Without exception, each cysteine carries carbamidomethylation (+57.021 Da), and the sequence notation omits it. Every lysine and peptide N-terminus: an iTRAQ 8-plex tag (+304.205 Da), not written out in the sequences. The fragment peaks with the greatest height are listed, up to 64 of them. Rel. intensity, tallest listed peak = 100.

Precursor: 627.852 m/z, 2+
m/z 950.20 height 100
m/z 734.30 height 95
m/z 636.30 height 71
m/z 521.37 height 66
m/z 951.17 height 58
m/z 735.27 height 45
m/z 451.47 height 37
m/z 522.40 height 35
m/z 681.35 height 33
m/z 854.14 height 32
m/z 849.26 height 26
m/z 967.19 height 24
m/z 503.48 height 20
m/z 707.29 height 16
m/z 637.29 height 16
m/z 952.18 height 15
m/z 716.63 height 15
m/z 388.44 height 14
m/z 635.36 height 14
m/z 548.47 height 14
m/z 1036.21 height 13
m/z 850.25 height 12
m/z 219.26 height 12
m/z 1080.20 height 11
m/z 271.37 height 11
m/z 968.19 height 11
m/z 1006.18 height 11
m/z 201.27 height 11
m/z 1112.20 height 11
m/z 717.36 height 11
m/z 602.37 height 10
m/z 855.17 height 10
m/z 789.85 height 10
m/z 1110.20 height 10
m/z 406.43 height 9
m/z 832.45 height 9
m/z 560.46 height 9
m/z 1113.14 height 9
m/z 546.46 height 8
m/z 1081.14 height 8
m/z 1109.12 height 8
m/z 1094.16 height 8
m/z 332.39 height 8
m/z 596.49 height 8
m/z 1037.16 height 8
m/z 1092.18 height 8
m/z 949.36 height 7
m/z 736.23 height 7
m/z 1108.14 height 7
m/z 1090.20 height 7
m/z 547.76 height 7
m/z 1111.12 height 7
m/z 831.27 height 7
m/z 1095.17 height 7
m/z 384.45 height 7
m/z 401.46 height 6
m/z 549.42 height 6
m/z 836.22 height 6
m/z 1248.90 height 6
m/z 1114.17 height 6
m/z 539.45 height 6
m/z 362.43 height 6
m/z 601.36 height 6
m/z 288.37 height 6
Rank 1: TDDAFILR 0.99
Formula: C49[13C]7H91N14[15N]O17 | Calculated monoisotopic mass: 1253.6923 Da | Intensity explained: 43% | Backbone bonds with an ion: 6 of 7 | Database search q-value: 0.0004 | Observed mass: 1253.689 Da
Ion assignments: 548.47 [y4], 734.30 [y6 +DA], 849.26 [y7 +D], 521.37 [b2 +TD], 636.30 [b3 +D], 707.29 [b4 +A], 854.14 [b5 +F], 967.19 [b6 +I], 601.36 [y5-H2O], 717.36 [y6-NH3], 831.27 [y7-H2O], 836.22 [b5-H2O], 949.36 [b6-H2O], 549.42 [y4 isotope], 637.29 [b3 isotope], 735.27 [y6 isotope], 850.25 [y7 isotope], 855.17 [b5 isotope], 968.19 [b6 isotope]

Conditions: Sample from Rattus rattus. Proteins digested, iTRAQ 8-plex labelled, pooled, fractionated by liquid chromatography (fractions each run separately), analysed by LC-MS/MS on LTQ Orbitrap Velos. Sample details: material: INS-1E insulinoma cells; strain: INS-1E. Proteolysis: trypsin. Tandem mass spectra were obtained on LTQ Orbitrap Velos by means of CID fragmentation. Fragment m/z values are accurate only to about 0.5.